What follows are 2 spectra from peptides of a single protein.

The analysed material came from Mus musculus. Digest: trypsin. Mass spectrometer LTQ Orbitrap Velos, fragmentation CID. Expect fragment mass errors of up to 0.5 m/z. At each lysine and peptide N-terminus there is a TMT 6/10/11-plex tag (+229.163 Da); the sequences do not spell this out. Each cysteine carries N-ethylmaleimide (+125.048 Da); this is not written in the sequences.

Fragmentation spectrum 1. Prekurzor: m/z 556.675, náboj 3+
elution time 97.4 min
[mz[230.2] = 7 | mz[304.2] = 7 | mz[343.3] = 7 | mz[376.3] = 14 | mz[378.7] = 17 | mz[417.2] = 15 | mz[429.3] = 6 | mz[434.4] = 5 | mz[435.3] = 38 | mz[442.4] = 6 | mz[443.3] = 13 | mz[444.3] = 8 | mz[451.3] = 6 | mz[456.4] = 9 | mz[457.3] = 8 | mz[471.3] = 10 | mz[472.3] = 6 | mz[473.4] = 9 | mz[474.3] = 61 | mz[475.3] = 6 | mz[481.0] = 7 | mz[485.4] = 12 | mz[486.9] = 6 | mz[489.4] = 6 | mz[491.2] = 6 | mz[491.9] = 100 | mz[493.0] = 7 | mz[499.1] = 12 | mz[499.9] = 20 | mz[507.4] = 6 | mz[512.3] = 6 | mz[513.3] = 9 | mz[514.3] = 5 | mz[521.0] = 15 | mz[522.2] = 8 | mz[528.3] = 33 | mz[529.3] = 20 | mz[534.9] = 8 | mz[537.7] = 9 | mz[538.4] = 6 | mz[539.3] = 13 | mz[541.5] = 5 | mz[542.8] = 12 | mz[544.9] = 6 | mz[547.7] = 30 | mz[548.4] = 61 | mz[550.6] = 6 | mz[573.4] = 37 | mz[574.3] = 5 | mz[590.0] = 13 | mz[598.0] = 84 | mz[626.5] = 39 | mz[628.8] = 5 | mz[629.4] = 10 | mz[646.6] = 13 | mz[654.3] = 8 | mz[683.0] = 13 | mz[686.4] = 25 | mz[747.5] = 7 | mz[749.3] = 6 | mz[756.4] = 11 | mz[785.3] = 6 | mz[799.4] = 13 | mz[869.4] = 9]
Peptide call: QAGAQALILVGLER (0.99)
Identified fragments:
[mz[230.2] = 7 "?" | mz[304.2] = 7 "y2" | mz[343.3] = 7 "?" | mz[376.3] = 14 "?" | mz[378.7] = 17 "?" | mz[417.2] = 15 "y3" | mz[429.3] = 6 "b2" | mz[434.4] = 5 "?" | mz[435.3] = 38 "b7++" | mz[442.4] = 6 "?" | mz[443.3] = 13 "?" | mz[444.3] = 8 "?" | mz[451.3] = 6 "?" | mz[456.4] = 9 "?" | mz[457.3] = 8 "?" | mz[471.3] = 10 "?" | mz[472.3] = 6 "?" | mz[473.4] = 9 "?" | mz[474.3] = 61 "y4" | mz[475.3] = 6 "y4 13C" | mz[481.0] = 7 "?" | mz[485.4] = 12 "?" | mz[486.9] = 6 "?" | mz[489.4] = 6 "?" | mz[491.2] = 6 "?" | mz[491.9] = 100 "b8++" | mz[493.0] = 7 "?" | mz[499.1] = 12 "?" | mz[499.9] = 20 "?" | mz[507.4] = 6 "?" | mz[512.3] = 6 "?" | mz[513.3] = 9 "?" | mz[514.3] = 5 "?" | mz[521.0] = 15 "?" | mz[522.2] = 8 "?" | mz[528.3] = 33 "?" | mz[529.3] = 20 "?" | mz[534.9] = 8 "?" | mz[537.7] = 9 "?" | mz[538.4] = 6 "?" | mz[539.3] = 13 "b4-H2O or b9-H2O++" | mz[541.5] = 5 "?" | mz[542.8] = 12 "?" | mz[544.9] = 6 "?" | mz[547.7] = 30 "?" | mz[548.4] = 61 "b9++" | mz[550.6] = 6 "?" | mz[573.4] = 37 "y5" | mz[574.3] = 5 "y5 13C" | mz[590.0] = 13 "?" | mz[598.0] = 84 "b10++" | mz[626.5] = 39 "b11++" | mz[628.8] = 5 "?" | mz[629.4] = 10 "?" | mz[646.6] = 13 "?" | mz[654.3] = 8 "?" | mz[683.0] = 13 "b12++" | mz[686.4] = 25 "y6" | mz[747.5] = 7 "b13++" | mz[749.3] = 6 "?" | mz[756.4] = 11 "b6" | mz[785.3] = 6 "?" | mz[799.4] = 13 "y7" | mz[869.4] = 9 "b7"]

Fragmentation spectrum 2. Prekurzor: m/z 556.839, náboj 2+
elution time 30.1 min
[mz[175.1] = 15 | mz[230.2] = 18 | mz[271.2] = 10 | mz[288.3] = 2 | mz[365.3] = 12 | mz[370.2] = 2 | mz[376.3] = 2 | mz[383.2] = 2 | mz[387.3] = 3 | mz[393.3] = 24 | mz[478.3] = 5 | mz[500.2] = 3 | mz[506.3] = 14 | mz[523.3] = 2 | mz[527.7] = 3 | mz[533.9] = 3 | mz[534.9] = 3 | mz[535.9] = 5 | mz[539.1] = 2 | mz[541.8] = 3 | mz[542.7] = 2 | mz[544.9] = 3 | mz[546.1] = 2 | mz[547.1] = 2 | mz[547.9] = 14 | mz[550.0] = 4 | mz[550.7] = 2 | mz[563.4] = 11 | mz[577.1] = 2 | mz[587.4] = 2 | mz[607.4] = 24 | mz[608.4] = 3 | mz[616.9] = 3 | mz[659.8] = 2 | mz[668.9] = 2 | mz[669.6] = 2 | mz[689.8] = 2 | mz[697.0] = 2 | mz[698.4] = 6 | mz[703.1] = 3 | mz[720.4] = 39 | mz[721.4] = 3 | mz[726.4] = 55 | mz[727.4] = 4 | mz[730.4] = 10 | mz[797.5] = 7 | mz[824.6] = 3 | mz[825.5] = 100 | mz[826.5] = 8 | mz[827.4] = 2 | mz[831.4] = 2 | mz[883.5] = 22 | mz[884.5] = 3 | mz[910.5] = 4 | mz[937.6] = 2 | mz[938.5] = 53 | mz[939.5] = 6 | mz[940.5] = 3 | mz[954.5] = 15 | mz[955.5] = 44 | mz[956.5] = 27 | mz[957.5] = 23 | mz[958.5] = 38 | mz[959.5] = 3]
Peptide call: YIGYVIR (0.99)
Identified fragments:
[mz[175.1] = 15 "y1" | mz[230.2] = 18 "?" | mz[271.2] = 10 "y2-NH3" | mz[288.3] = 2 "?" | mz[365.3] = 12 "a1" | mz[370.2] = 2 "y3-NH3" | mz[376.3] = 2 "?" | mz[383.2] = 2 "?" | mz[387.3] = 3 "y3" | mz[393.3] = 24 "b1" | mz[478.3] = 5 "a2" | mz[500.2] = 3 "?" | mz[506.3] = 14 "b2" | mz[523.3] = 2 "?" | mz[527.7] = 3 "?" | mz[533.9] = 3 "?" | mz[534.9] = 3 "?" | mz[535.9] = 5 "?" | mz[539.1] = 2 "?" | mz[541.8] = 3 "?" | mz[542.7] = 2 "?" | mz[544.9] = 3 "?" | mz[546.1] = 2 "?" | mz[547.1] = 2 "?" | mz[547.9] = 14 "prec-H2O++" | mz[550.0] = 4 "?" | mz[550.7] = 2 "?" | mz[563.4] = 11 "b3" | mz[577.1] = 2 "?" | mz[587.4] = 2 "?" | mz[607.4] = 24 "y5" | mz[608.4] = 3 "y5 13C" | mz[616.9] = 3 "?" | mz[659.8] = 2 "?" | mz[668.9] = 2 "?" | mz[669.6] = 2 "?" | mz[689.8] = 2 "?" | mz[697.0] = 2 "?" | mz[698.4] = 6 "a4" | mz[703.1] = 3 "?" | mz[720.4] = 39 "y6" | mz[721.4] = 3 "y6 13C" | mz[726.4] = 55 "b4" | mz[727.4] = 4 "b4 13C" | mz[730.4] = 10 "?" | mz[797.5] = 7 "a5" | mz[824.6] = 3 "?" | mz[825.5] = 100 "b5" | mz[826.5] = 8 "b5 13C" | mz[827.4] = 2 "?" | mz[831.4] = 2 "?" | mz[883.5] = 22 "?" | mz[884.5] = 3 "?" | mz[910.5] = 4 "a6" | mz[937.6] = 2 "?" | mz[938.5] = 53 "b6" | mz[939.5] = 6 "b6 13C" | mz[940.5] = 3 "?" | mz[954.5] = 15 "?" | mz[955.5] = 44 "?" | mz[956.5] = 27 "?" | mz[957.5] = 23 "?" | mz[958.5] = 38 "?" | mz[959.5] = 3 "?"]

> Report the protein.
Collagen alpha-3(VI) chain (Col6a3, E9PWQ3).